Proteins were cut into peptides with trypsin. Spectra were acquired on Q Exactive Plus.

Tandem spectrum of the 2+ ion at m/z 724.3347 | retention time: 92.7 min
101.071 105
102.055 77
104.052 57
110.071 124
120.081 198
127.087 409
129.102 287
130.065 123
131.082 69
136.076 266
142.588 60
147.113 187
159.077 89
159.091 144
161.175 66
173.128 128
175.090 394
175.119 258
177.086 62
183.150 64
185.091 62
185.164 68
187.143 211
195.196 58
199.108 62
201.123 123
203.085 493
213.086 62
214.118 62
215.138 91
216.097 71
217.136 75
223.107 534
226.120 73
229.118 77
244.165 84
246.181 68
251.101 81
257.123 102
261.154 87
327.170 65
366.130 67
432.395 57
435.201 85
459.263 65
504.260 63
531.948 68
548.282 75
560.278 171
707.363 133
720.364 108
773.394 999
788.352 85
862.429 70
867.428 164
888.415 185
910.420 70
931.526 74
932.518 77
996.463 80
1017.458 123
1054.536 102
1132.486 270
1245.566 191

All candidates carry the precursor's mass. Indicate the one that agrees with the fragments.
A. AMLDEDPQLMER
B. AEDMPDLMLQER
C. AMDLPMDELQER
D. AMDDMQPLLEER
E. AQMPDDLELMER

A, AMLDEDPQLMER. b and y ions with a match: 9 for A, 1 for B, 4 for C, 3 for D and 3 for E.

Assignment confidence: 0.99
Interpreted peaks:
175.119: y1+
435.201: y3+
548.282: y4+
773.394: y6+
888.415: y7+
1017.458: y8+
1132.486: y9+
1245.566: y10+
203.085: b2+
175.090: a2+
101.071: Q immonium
102.055: E immonium
104.052: M immonium